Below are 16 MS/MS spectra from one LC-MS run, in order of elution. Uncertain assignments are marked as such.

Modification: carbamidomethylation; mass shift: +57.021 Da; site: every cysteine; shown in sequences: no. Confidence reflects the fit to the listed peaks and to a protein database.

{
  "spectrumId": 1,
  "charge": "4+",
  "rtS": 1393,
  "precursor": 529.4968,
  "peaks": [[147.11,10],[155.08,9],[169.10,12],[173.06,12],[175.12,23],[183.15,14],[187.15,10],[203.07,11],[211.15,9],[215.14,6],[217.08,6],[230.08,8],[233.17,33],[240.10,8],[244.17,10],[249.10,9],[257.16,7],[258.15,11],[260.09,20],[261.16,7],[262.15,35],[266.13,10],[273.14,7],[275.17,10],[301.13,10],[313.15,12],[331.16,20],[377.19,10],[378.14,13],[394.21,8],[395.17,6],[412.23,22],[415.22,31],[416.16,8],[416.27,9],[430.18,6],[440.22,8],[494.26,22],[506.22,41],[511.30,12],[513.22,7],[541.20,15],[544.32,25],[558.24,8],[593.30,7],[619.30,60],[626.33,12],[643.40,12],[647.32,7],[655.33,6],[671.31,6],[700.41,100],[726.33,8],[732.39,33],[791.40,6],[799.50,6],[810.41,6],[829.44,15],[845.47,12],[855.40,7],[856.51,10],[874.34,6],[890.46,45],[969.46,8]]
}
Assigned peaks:
* 147.11 = y1 +K
* 275.17 = y2 +Q
* 412.23 = y3 +H
* 511.30 = y4 +V
* 626.33 = y5 +D
* 855.40 = y7 +DN
* 969.46 = y8 +N
* 261.16 = b2 +FL
* 655.33 = b5 +QEH
* 257.16 = y2-18
* 258.15 = y2-17
* 494.26 = y4-17
* 233.17 = a2
Ranked matches:
- FLQEHYPTENDNDVHQK isolated at M+1 | 0.99
Share of listed intensity explained: 18% | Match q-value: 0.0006 | Stretches of unproven order: F1-L2, Q3-H5, Y6-E9, D11-N12

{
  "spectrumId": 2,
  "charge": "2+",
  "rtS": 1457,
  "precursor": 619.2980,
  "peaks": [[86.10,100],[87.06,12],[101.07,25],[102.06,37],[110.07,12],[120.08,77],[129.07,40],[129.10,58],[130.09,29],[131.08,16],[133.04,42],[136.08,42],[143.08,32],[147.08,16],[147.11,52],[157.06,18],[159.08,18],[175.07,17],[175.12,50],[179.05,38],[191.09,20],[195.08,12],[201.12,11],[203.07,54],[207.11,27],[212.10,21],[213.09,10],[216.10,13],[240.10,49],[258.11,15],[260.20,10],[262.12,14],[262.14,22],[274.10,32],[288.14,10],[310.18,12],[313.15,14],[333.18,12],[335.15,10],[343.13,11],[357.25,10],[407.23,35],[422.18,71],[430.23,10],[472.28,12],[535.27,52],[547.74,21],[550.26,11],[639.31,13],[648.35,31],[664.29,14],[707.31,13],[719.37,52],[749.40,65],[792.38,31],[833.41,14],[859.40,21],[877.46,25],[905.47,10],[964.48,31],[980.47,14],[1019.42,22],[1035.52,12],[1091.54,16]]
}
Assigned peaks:
* 175.12 = y1 +R
* 335.15 = y2 +C
* 422.18 = y3 +S
* 535.27 = y4 +I
* 648.35 = y5 +L
* 749.40 = y6 +T
* 877.46 = y7 +Q
* 964.48 = y8 +S
* 1035.52 = y9 +A
* 203.07 = b2 +SD
* 274.10 = b3 +A
* 430.23 = y7-18^2
* 343.13 = b4-18
* 175.07 = a2
* 86.10 = imm L/I
* 101.07 = imm Q
* 133.04 = imm C(cam)
Ranked matches:
- SDASQTLISCR | 0.99
Share of listed intensity explained: 37% | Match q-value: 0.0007 | Stretches of unproven order: S1-D2

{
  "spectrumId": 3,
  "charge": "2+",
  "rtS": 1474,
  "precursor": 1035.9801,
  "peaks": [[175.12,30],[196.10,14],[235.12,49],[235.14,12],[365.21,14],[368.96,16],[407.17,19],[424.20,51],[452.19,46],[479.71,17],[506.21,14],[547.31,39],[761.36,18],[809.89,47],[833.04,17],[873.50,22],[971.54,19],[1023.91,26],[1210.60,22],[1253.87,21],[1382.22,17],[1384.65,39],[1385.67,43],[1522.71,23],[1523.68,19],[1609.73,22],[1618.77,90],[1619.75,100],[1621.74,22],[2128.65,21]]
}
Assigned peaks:
* 175.12 = y1 +R
* 547.31 = y4 +MQI
* 1210.60 = y10
* 1384.65 = y12 +SS
* 761.36 = y13^2 +H
* 1618.77 = y14 +P
* 809.89 = y14^2
* 452.19 = b4
* 424.20 = a4
Ranked matches:
- AENHPHSSQLYGSDMQIR isolated at M+1 | 0.90
Share of listed intensity explained: 42% | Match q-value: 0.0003 | Stretches of unproven order: A1-H4, Q9-D14, M15-I17

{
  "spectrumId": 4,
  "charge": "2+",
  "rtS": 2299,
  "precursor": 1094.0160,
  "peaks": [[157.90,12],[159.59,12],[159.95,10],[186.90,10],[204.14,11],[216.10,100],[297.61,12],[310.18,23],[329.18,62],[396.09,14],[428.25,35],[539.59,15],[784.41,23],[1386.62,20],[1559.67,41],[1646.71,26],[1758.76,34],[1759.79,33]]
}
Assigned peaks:
* 310.18 = y2 +YK
* 1386.62 = y11
* 1758.76 = y15
* 216.10 = b2 +SQ
* 329.18 = b3 +L
* 428.25 = b4 +V
Ranked matches:
- SQLVLSGDYSHCSSQNLYK isolated at M+1 | 0.90
Share of listed intensity explained: 55% | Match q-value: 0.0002 | Stretches of unproven order: S1-Q2, L5-D8, Y9-L17, Y18-K19

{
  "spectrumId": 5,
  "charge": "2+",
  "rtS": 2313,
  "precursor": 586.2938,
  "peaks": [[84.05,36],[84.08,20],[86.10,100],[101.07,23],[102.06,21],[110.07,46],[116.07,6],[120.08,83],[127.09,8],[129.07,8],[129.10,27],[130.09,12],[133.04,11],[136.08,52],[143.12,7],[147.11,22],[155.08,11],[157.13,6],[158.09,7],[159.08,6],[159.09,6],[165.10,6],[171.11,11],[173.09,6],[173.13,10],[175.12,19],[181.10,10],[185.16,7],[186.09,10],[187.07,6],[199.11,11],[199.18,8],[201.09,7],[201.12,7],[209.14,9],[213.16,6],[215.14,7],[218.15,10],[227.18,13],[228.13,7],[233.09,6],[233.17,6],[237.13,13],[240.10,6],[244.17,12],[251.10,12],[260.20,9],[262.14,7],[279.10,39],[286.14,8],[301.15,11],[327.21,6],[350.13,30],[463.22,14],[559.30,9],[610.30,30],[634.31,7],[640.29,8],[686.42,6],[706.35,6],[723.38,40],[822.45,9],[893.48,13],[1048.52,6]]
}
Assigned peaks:
* 175.12 = y1 +R
* 463.22 = y4 +SNS
* 610.30 = y5 +F
* 723.38 = y6 +L
* 822.45 = y7 +V
* 893.48 = y8 +A
* 279.10 = b2 +YD
* 350.13 = b3 +A
* 158.09 = y1-17
* 706.35 = y6-17
* 251.10 = a2
* 143.12 = int(AV-28)
* 159.08 = int(DA-28)
* 171.11 = int(AV)
* 185.16 = int(VL-28)
* 187.07 = int(DA)
* 213.16 = int(VL)
* 286.14 = int(DAV)
* 86.10 = imm L/I
* 120.08 = imm F
* 136.08 = imm Y
Ranked matches:
- YDAVLFSNSR | 0.99
Share of listed intensity explained: 50% | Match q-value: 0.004 | Stretches of unproven order: Y1-D2, S7-S9

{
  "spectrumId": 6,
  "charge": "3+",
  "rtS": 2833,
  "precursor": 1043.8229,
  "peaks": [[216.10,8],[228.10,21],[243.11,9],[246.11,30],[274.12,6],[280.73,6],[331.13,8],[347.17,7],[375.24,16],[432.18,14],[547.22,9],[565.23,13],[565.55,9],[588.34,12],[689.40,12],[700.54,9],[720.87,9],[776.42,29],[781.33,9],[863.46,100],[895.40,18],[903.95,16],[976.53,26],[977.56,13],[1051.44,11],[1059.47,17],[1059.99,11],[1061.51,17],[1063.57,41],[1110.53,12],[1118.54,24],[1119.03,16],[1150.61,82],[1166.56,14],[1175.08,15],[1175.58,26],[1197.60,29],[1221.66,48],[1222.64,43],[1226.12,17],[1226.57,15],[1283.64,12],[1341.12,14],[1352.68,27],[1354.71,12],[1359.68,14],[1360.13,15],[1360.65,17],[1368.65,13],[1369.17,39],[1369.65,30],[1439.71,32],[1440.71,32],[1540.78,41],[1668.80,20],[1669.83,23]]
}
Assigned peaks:
* 375.24 = y3 +SLR
* 588.34 = y5 +NV
* 689.40 = y6 +T
* 776.42 = y7 +S
* 863.46 = y8 +S
* 976.53 = y9 +L
* 1063.57 = y10 +S
* 1150.61 = y11 +S
* 1221.66 = y12 +A
* 1352.68 = y13 +M
* 1439.71 = y14 +S
* 1540.78 = y15 +T
* 1668.80 = y16 +Q
* 1061.51 = y20^2
* 1118.54 = y21^2 +N
* 1175.08 = y22^2 +L
* 1368.65 = y26^2
* 246.11 = b3 +TGS
* 565.23 = b6 +FGD
* 1166.56 = y22-17^2
* 1360.13 = y26-17^2
* 228.10 = b3-18
* 432.18 = b5-18
* 547.22 = b6-18
* 216.10 = int(NT)
* 331.13 = int(DNT)
* 1175.58 = y22^2+i
* 1440.71 = y14+i
Ranked matches:
- TGSFGDNTLNNTTHQTSMASSLSSTNVSLR isolated at M+1 | 0.75
- TGSFGDNTLN(+0.98)NTTHQTSMASSLSSTNVSLR | 0.15
- TGSFGDN(+0.98)TLNNTTHQTSMASSLSSTNVSLR | 0.10
A deamidated peptide is hard to tell from a heavier isotope of the unmodified one.

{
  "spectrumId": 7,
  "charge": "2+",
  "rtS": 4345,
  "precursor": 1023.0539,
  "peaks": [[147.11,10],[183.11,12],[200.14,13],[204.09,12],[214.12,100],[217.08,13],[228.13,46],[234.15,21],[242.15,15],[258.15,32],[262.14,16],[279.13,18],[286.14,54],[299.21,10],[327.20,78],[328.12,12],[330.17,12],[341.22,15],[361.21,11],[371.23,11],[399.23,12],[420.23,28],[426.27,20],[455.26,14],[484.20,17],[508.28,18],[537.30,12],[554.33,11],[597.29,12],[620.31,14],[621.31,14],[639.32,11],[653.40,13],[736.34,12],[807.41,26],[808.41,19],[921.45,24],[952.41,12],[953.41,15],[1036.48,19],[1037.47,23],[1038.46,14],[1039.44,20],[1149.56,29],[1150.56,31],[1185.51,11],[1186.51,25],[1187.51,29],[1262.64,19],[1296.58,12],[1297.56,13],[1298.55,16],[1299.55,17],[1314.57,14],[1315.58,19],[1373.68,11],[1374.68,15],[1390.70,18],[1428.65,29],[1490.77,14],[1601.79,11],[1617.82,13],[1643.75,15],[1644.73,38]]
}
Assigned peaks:
* 147.11 = y1 +K
* 262.14 = y2 +D
* 361.21 = y3 +V
* 508.28 = y4 +F
* 639.32 = y5 +M
* 807.41 = y7 +PA
* 921.45 = y8 +N
* 1036.48 = y9 +D
* 1149.56 = y10 +L
* 1262.64 = y11 +I
* 1390.70 = y12 +Q
* 1617.82 = y14 +QV
* 214.12 = b2 +VN
* 327.20 = b3 +I
* 426.27 = b4 +V
* 554.33 = b5 +Q
* 653.40 = b6 +V
* 621.31 = y5-18
* 1373.68 = y12-17
* 537.30 = b5-17
* 299.21 = a3
* 341.22 = int(IVQ)
* 455.26 = int(NIVQ)
* 1037.47 = y9+i
* 1150.56 = y10+i
* 1374.68 = y12-17+i
Ranked matches:
- VNIVQVQILDNPAMFVDK isolated at M+2 | 0.98
Share of listed intensity explained: 45% | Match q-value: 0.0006 | Stretches of unproven order: V1-N2, P12-A13

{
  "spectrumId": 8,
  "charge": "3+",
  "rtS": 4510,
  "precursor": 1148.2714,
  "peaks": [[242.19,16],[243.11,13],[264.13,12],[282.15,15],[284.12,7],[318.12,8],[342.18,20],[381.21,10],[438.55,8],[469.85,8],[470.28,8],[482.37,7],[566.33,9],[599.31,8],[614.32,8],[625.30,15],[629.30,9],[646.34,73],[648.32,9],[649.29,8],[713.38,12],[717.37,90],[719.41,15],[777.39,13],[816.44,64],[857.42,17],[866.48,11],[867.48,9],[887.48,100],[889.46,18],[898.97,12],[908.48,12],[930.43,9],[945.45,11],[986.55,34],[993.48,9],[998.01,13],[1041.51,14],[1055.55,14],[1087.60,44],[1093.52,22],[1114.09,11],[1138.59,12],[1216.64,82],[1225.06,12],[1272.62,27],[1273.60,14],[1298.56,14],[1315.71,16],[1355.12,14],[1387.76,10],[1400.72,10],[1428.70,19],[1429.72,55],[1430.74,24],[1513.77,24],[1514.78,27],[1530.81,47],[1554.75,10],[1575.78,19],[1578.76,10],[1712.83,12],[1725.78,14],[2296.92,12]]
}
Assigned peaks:
* 646.34 = y5
* 717.37 = y6 +A
* 816.44 = y7 +V
* 887.48 = y8 +A
* 986.55 = y9 +V
* 1087.60 = y10 +T
* 1216.64 = y11 +E
* 1315.71 = y12 +V
* 1530.81 = y14 +TN
* 242.19 = b2 +LK
* 866.48 = b8
* 1513.77 = b14
* 318.12 = y2-17
* 629.30 = y5-17
* 566.33 = b5-17
* 998.01 = b19-18^2
* 1055.55 = b20-17^2
* 284.12 = int(PAD)
* 342.18 = int(PPF)
* 614.32 = int(PTTVTN)
* 625.30 = int(PPFPAD)
* 1514.78 = b14+i
Ranked matches:
- LKPPFPADIGLFGCPTTVTNVETVAVAPTICR isolated at M+1 | 0.85
Share of listed intensity explained: 56% | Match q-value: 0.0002 | Stretches of unproven order: L1-K2, P3-D8, I9-C14, P15-V18, T19-N20, P28-R32

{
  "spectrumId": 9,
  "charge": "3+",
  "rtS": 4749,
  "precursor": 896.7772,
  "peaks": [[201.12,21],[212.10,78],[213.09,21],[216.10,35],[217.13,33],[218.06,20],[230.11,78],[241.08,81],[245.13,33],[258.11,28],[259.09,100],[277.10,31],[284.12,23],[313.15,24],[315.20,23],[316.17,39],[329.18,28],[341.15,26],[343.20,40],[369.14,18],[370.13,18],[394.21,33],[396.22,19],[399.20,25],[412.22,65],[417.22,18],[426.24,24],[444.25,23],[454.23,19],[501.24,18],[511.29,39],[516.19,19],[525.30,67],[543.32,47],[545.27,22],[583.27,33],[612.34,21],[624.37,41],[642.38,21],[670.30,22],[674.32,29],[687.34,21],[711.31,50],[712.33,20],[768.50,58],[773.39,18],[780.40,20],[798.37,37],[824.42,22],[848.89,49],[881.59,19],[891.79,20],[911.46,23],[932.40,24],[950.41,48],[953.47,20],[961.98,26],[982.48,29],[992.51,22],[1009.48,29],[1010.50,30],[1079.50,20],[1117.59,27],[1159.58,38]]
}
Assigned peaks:
* 277.10 = y2 +EE
* 950.41 = y8
* 230.11 = b3 +GTA
* 343.20 = b4 +I
* 444.25 = b5 +T
* 543.32 = b6 +V
* 642.38 = b7 +V
* 259.09 = y2-18
* 516.19 = y4-18
* 932.40 = y8-18
* 212.10 = b3-18
* 426.24 = b5-18
* 525.30 = b6-18
* 624.37 = b7-18
* 315.20 = a4
* 284.12 = int(PAD)
* 316.17 = int(PFA)
* 341.15 = int(PADG)
* 396.22 = int(IANP)
* 417.22 = int(PFAT)
* 454.23 = int(PADGL)
* 545.27 = int(PFATQ)
* 583.27 = int(PADGLE)
* 674.32 = int(PFATQE)
Ranked matches:
- GTAITVVSPADGLEQIANPFATQEEE isolated at M+1 | 0.90
Share of listed intensity explained: 43% | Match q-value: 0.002 | Stretches of unproven order: G1-A3, S8-N18, P19-E24

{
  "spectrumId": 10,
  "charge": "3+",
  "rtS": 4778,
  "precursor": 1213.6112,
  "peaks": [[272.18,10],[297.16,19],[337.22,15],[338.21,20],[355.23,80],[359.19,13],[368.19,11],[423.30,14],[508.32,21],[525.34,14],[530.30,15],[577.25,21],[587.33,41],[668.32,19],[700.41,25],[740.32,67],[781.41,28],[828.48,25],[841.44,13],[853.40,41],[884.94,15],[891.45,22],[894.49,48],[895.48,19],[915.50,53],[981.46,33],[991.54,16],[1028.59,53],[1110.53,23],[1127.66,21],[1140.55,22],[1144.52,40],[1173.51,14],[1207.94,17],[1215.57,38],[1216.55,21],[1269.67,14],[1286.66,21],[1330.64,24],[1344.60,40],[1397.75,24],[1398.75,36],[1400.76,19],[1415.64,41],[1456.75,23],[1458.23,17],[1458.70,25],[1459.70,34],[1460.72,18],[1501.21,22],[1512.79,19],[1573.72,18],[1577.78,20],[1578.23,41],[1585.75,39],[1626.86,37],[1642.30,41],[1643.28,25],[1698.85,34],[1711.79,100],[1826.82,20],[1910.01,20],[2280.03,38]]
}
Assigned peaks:
* 577.25 = y4
* 740.32 = y5 +Y
* 853.40 = y6 +I
* 981.46 = y7 +Q
* 1144.52 = y8 +Y
* 1215.57 = y9 +A
* 1344.60 = y10 +E
* 1415.64 = y11 +A
* 1711.79 = y14 +PAQ
* 1826.82 = y15 +D
* 2280.03 = y19
* 1585.75 = y27^2
* 1642.30 = y28^2 +I
* 1698.85 = y29^2 +L
* 355.23 = b3 +QLL
* 525.34 = b5 +IG
* 337.22 = b3-18
* 338.21 = b3-17
* 508.32 = b5-17
* 1910.01 = b17-17
* 297.16 = int(PAQ)
* 368.19 = int(PAQA)
Ranked matches:
- QLLIGIQDLLNHPNIEDPAQAEAYQIYCQNR isolated at M+1 | 0.99
Share of listed intensity explained: 45% | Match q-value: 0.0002 | Stretches of unproven order: Q1-L2, I6-H12, P13-E16, P18-Q20, C28-R31

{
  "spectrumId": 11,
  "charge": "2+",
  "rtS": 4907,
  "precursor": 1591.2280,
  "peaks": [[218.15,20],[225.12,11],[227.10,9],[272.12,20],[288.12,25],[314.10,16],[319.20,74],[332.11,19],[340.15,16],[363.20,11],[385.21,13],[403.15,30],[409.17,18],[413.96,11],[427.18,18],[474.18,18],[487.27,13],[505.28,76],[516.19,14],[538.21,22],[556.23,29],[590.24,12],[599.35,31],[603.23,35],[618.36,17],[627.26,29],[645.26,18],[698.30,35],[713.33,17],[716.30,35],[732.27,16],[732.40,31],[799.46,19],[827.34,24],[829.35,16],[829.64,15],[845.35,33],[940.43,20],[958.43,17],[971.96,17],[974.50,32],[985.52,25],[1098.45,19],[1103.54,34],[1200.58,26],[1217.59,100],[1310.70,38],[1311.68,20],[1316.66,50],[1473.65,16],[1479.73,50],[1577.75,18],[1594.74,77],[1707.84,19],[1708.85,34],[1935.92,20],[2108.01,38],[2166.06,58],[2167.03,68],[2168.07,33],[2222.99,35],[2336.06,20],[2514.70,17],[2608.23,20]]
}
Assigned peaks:
* 218.15 = y2 +AK
* 319.20 = y3 +T
* 505.28 = y4 +W
* 618.36 = y5 +L
* 732.40 = y6 +N
* 974.50 = y8 +NQ
* 1103.54 = y9 +E
* 1217.59 = y10 +N
* 1316.66 = y11 +V
* 1479.73 = y12 +Y
* 1594.74 = y13 +D
* 1707.84 = y14 +I
* 1935.92 = y16 +DL
* 2108.01 = y18 +GD
* 2222.99 = y19 +D
* 2336.06 = y20 +L
* 645.26 = b6
* 716.30 = b7 +A
* 845.35 = b8 +E
* 958.43 = b9 +L
* 1473.65 = b14
* 487.27 = y4-18
* 1200.58 = y10-17
* 1577.75 = y13-17
* 225.12 = b2-18
* 340.15 = b3-18
* 427.18 = b4-18
* 556.23 = b5-18
* 627.26 = b6-18
* 698.30 = b7-18
* 827.34 = b8-18
* 940.43 = b9-18
* 272.12 = int(EAA)
* 288.12 = int(SEA)
* 314.10 = int(DSE-18)
* 332.11 = int(DSE)
* 385.21 = int(AAEL)
* 403.15 = int(DSEA)
* 1708.85 = y14+i
Ranked matches:
- EIDSEAAELDGDDLIDYVNENQNLWTAK isolated at M+1 | 0.99
Share of listed intensity explained: 68% | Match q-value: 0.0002 | Stretches of unproven order: E1-A6, G11-D12, D13-L14, N21-Q22, A27-K28

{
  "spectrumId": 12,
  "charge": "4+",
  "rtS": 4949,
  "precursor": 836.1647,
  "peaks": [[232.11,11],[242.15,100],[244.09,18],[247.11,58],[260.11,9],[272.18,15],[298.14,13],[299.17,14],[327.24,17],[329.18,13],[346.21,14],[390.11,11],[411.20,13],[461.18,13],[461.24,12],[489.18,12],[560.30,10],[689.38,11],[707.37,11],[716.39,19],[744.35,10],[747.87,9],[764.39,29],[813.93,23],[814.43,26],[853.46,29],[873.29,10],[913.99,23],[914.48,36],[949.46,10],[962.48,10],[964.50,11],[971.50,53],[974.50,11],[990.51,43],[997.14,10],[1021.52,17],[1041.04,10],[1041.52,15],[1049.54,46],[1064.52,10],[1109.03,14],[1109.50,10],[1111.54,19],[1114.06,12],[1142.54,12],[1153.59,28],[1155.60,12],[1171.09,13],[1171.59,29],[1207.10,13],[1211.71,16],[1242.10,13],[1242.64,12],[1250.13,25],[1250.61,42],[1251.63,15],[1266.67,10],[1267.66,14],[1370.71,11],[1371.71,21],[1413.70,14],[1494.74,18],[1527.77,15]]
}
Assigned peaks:
* 346.21 = y3 +QAK
* 461.24 = y4 +D
* 560.30 = y5 +V
* 716.39 = y7 +GV
* 853.46 = y8 +H
* 990.51 = y9 +H
* 1153.59 = y10 +Y
* 1266.67 = y11 +L
* 1413.70 = y12 +F
* 707.37 = y12^2
* 1527.77 = y13 +N
* 764.39 = y13^2
* 813.93 = y14^2 +V
* 913.99 = y16^2 +SL
* 971.50 = y17^2 +D
* 1049.54 = y19^2 +GV
* 1114.06 = y20^2 +E
* 1171.09 = y21^2 +N
* 1250.13 = y23^2 +SA
* 242.15 = b3 +GLA
* 744.35 = b8
* 329.18 = y3-17
* 962.48 = y17-18^2
* 1041.04 = y19-17^2
* 232.11 = int(CV-28)
* 244.09 = int(NE)
* 260.11 = int(CV)
* 390.11 = int(GN(+0.98)GC)
* 814.43 = y14^2+i
* 914.48 = y16^2+i
* 1171.59 = y21^2+i
* 1267.66 = y11+i
Ranked matches:
- GLAIGN(+0.98)GCVSANEGVDSLVNFLYHHGVVDQAK | 0.65
- GLAIGNGCVSAN(+0.98)EGVDSLVNFLYHHGVVDQAK | 0.30
The peaks do not settle the modification site.

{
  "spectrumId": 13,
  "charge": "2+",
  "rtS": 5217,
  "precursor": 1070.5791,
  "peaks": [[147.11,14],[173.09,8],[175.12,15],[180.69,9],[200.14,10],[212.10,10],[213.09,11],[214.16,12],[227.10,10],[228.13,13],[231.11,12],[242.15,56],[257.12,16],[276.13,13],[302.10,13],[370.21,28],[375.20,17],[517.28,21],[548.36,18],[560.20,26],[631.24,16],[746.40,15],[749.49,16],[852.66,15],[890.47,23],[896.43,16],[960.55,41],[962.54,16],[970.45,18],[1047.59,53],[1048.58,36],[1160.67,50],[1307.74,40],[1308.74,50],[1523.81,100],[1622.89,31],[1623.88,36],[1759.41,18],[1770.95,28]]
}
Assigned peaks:
* 175.12 = y1 +R
* 548.36 = y4 +FIL
* 960.55 = y8
* 1047.59 = y9 +S
* 1160.67 = y10 +L
* 1307.74 = y11 +F
* 1523.81 = y13 +SE
* 1622.89 = y14 +V
* 242.15 = b2 +LQ
* 370.21 = b3 +Q
* 517.28 = b4 +F
* 214.16 = a2
* 213.09 = int(PD)
* 257.12 = int(QQ)
* 276.13 = int(QF)
* 375.20 = int(QFV)
* 1308.74 = y11+i
* 1623.88 = y14+i
Ranked matches:
- LQQFVSEFLSPDTVFILR isolated at M+1 | 0.99
Share of listed intensity explained: 64% | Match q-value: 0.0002 | Stretches of unproven order: L1-Q2, S6-E7, P11-V14, F15-L17

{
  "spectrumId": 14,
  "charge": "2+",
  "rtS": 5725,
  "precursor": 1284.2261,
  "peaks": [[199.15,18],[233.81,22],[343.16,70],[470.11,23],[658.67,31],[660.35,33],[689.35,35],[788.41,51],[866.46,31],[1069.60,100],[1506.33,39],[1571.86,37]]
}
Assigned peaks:
* 689.35 = y7
* 788.41 = y8 +V
* 1069.60 = y11 +PAI
* 343.16 = b3 +VNE
Ranked matches:
- VNEVIGAAQLSTSLLPAIVGLAEDGK isolated at M+2 | 0.60

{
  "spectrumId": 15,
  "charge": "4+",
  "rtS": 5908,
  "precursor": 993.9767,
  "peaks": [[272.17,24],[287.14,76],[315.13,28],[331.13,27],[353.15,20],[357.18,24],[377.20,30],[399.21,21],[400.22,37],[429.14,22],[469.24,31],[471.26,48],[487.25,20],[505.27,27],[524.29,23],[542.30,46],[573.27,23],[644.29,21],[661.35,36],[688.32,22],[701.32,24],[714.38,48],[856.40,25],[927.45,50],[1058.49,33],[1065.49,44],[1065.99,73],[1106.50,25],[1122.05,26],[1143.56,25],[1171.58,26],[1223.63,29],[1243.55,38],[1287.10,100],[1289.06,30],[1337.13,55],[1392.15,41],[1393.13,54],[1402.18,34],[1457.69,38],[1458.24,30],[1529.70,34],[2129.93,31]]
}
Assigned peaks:
* 377.20 = y3 +TEK
* 505.27 = y4 +Q
* 661.35 = y6 +GV
* 1065.49 = y17^2
* 1122.05 = y18^2 +L
* 1243.55 = y20^2 +DQ
* 1287.10 = y21^2 +S
* 287.14 = b3 +SAQ
* 400.22 = b4 +L
* 471.26 = b5 +A
* 542.30 = b6 +A
* 856.40 = b9 +AQD
* 927.45 = b10 +A
* 1058.49 = b11 +M
* 1171.58 = b12 +I
* 487.25 = y4-18
* 1392.15 = y23-17^2
* 524.29 = b6-18
* 315.13 = int(AQD)
* 331.13 = int(SDQ)
* 357.18 = int(DQL)
* 1065.99 = y17^2+i
Ranked matches:
- SAQLAAAQDAMIQVSDQLYQFYHQMTQNQGVQTEK isolated at M+2 | 0.60
- SAQLAAAQDAMIQVSDQLYQFYHQMTQN(+0.98)QGVQTEK isolated at M+1 | 0.10
A deamidated peptide is hard to tell from a heavier isotope of the unmodified one.

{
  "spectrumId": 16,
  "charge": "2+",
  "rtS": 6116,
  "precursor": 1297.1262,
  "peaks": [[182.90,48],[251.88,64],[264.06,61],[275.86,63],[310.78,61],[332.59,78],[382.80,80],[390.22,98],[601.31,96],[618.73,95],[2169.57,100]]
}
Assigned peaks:
* 390.22 = y3 +WGK
* 601.31 = y5 +PN
Ranked matches:
- PESTNFTEEITQWVESLPNWGK isolated at M+1 | 0.55

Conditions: The peptides result from digestion with trypsin. Fragmented using HCD.